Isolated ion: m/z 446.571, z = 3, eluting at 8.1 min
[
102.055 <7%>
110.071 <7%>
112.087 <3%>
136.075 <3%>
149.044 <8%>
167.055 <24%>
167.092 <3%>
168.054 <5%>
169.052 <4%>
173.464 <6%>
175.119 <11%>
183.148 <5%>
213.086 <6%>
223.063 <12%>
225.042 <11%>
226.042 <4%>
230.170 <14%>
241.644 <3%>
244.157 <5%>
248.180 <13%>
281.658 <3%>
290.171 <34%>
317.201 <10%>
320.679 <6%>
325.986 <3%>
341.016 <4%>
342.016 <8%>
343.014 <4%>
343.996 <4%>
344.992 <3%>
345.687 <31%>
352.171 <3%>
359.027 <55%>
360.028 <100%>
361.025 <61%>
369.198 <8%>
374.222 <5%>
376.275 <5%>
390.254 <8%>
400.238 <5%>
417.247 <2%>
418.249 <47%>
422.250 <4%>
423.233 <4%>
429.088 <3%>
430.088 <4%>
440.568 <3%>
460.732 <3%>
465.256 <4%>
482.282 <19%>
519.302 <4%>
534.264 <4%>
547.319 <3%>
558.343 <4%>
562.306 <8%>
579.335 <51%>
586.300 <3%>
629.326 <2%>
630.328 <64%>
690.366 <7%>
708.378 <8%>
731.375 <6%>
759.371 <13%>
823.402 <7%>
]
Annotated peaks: y1 +R 175.119, y2 +H(cam) 369.198, y3 +L 482.282, y3^2+ 241.644, y4 +P 579.335, y4^2+ 290.171, y5 +E 708.378, y6 +D 823.402, y7^2+ +P 460.732, b1 +(tmt)-S 317.201, b2 +T 418.249, b4 +PD 630.328, b5 +E 759.371, y2-17 352.171, y3-17 465.256, y4-17 562.306, y4-17^2+ 281.658, y5-18 690.366, y5-18^2+ 345.687, b2-18 400.238, a2 390.254, a5 731.375, parent-18^3+ 440.568, internal PD 213.086, internal EPLH(cam) 534.264, imm E 102.055, imm H 110.071, imm R-17 112.087, cleaved tag 230.170
Candidates:
#1 (tmt)-STPDEPLH(cam)R | probable, 90%
Formula: C54[13C]4H93N16[15N]O19
Monoisotopic mass: 1336.6938 Da
Matched intensity: 50%
Organism: Chaetomium thermophilum
Measured neutral mass: 1336.691 Da
Order not shown by the fragments: none

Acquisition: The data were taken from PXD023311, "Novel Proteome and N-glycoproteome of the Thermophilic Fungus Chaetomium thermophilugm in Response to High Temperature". The sample was prepared from Thermochaetoides thermophila. Sample conditions: strain: CGMCC 3.17990; material: mycelium; medium: CCM medium; time: 3 days growth; temperature: 30, 50 and 55 °C mixed in one TMT set; fraction: 2. The protease here was trypsin. Instrument: Q Exactive Plus; fragmentation: HCD.